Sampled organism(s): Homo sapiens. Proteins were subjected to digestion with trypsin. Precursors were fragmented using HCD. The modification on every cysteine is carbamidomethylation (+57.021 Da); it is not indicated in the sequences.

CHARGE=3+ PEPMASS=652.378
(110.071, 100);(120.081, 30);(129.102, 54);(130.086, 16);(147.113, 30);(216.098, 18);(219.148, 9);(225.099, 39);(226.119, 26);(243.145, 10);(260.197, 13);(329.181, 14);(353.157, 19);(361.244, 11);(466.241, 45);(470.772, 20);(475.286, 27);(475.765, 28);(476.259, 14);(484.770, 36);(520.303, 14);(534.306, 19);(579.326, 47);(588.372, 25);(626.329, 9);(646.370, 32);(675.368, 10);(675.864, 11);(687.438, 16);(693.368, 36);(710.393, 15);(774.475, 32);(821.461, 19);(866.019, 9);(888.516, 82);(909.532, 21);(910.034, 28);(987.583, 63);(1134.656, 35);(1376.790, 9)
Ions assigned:
mz,ion
110.071,H immonium
120.081,F immonium
129.102,y1-H2O
130.086,y1-NH3
147.113,y1
216.098,int SQ
225.099,b2
243.145,int NK
260.197,y2
329.181,int SQI
353.157,b3
361.244,y3
466.241,b4
475.286,y4
475.765,b8-H2O 2+
476.259,b8-NH3 2+
484.770,b8 2+
534.306,b9 2+
579.326,b5
588.372,y5
626.329,b11-NH3 2+
646.370,precursor-H2O 3+
675.864,b12-NH3 2+
687.438,y6
693.368,b6
774.475,y7
821.461,b7
866.019,y15 2+
888.516,y8
909.532,y16 2+
910.034,y16 2+ iso1
987.583,y9
1134.656,y10
1376.790,y12
Rank 1: HSQIINKFVNSVINTLK
ID confidence: very strong, 99%
Modifications: none | Molecular formula: C88H147N25O25 | Calculated monoisotopic mass: 1954.1000 Da | Explained intensity: 91%